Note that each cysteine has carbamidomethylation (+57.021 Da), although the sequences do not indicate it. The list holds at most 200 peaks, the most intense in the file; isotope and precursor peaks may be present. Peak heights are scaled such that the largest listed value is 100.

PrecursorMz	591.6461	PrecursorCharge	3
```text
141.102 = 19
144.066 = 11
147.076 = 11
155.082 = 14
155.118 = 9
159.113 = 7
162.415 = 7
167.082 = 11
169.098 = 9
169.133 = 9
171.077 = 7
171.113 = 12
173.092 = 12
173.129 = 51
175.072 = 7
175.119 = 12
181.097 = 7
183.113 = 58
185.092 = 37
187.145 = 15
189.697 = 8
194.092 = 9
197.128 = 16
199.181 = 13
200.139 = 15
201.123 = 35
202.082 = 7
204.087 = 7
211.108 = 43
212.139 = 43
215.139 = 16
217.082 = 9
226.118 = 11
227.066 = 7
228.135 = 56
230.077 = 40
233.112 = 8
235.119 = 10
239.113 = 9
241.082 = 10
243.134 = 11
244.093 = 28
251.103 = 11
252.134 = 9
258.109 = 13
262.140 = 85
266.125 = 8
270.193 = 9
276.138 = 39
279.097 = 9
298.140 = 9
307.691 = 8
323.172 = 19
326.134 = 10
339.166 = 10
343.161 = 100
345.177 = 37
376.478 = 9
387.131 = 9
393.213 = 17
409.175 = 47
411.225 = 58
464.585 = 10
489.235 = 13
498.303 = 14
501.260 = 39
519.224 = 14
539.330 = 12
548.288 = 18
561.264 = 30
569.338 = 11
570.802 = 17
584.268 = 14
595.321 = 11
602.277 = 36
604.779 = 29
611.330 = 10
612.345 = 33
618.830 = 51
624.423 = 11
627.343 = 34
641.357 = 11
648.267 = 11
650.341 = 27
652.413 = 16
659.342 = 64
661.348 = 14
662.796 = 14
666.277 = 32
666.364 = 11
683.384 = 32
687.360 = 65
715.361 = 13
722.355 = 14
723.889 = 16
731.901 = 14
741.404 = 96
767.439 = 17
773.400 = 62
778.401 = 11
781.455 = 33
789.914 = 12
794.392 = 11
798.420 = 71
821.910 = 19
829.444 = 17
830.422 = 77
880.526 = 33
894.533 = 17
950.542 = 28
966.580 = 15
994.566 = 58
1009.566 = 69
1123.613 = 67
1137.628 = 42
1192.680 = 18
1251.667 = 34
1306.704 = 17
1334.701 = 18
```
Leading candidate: INDIIRAPTIEQM(+15.99)KD [99%]
PTMs: oxidation on M13
Chemical formula: C75H129N21O26S
Calculated monoisotopic mass: 1771.9138 Da
Mass error: +1.5 ppm
Matched intensity: 37%
Cleavages seen: 9 of 14
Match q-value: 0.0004
Observed mass: 1771.916 Da
Labelled peaks: a2 = 200.139, b2-NH3 = 211.108, b2 = 228.135, y2 = 262.140, b3-NH3 = 326.134, b3 = 343.161, y3-CH4SO = 345.177, y3 = 409.175, y8^2 = 489.235, DIIR internal = 498.303, y4-H2O = 519.224, y5-CH4SO = 602.277, y11-CH4SO^2 = 627.343, y5-H2O = 648.267, y11-H2O^2 = 650.341, y11^2 = 659.342, y5 = 666.277, y6-CH4SO = 715.361, y13-CH4SO^2 = 741.404, y13^2 = 773.400, y14-CH4SO^2 = 798.420, y14-NH3^2 = 821.910, y14^2 = 830.422, a9 = 966.580, b9 = 994.566

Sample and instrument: Digestion protocol: none (no protease). The mass spectrometer was Q Exactive.